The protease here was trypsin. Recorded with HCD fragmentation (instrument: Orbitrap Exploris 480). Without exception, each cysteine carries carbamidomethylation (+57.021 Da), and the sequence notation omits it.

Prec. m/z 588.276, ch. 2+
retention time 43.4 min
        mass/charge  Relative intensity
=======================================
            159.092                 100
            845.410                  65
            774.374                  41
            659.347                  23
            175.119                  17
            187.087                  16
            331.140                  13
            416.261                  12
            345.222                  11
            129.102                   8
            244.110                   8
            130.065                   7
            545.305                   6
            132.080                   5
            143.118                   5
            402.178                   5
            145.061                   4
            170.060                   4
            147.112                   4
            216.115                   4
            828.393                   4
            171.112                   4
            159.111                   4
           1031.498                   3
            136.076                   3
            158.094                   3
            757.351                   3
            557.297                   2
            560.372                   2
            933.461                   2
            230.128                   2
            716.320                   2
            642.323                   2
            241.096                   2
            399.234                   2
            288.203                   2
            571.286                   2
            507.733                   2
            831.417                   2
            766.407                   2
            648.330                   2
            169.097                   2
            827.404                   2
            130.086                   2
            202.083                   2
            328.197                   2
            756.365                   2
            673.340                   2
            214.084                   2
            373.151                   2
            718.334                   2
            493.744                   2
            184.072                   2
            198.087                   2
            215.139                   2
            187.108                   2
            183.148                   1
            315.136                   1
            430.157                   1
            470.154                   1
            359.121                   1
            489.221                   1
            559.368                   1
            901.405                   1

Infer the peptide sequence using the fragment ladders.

In neutral form, the 2+ precursor at m/z 588.276 has a mass of 1174.537 Da.

The y-ion series, read from the C-terminus, with a start of 19.018 (water plus a proton):
y1 175.119: +156.101 = R
y2 288.203: +113.084 = L/I
y3 345.222: +57.019 = G
y4 416.261: +71.039 = A
y5 545.305: +129.044 = E
y6 659.347: +114.042 = N
y7 774.374: +115.027 = D
y8 845.410: +71.036 = A
y9 1031.498: +186.088 = W
From the end of the y ladder to the whole peptide (MH+): 144.05 = a gap (could be G + S, in either order)

b series, N-terminal end first, starting from the mass of a proton (1.007):
b2 145.061: +144.054 = a gap (could be G + S, in either order)
b3 331.140: +186.079 = W
b4 402.178: +71.038 = A

The steps fix [gap 144.054]WADNEAGLR, where a mass stands for residues that they leave open. Leu and Ile weigh the same, so both are written L.

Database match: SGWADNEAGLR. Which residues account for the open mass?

Gap 144.054 -> SG (144.053)
Calculated mass 1174.537 Da; observed 1174.537 Da.

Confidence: 99%
What each peak is: 143.118 [GL-28 internal], 145.061 [b2], 158.094 [y1-17], 159.092 [imm. W], 171.112 [GL internal], 175.119 [y1], 216.115 [GW-28 internal], 244.110 [GW internal], 288.203 [y2], 328.197 [y3-17], 331.140 [b3], 345.222 [y3], 359.121 [DNE internal], 373.151 [WAD internal], 399.234 [y4-17], 402.178 [b4], 416.261 [y4], 430.157 [ADNE internal], 507.733 [y9-17^2], 545.305 [y5], 642.323 [y6-17], 659.347 [y6], 756.365 [y7-18], 757.351 [y7-17], 774.374 [y7], 827.404 [y8-18], 845.410 [y8], 1031.498 [y9]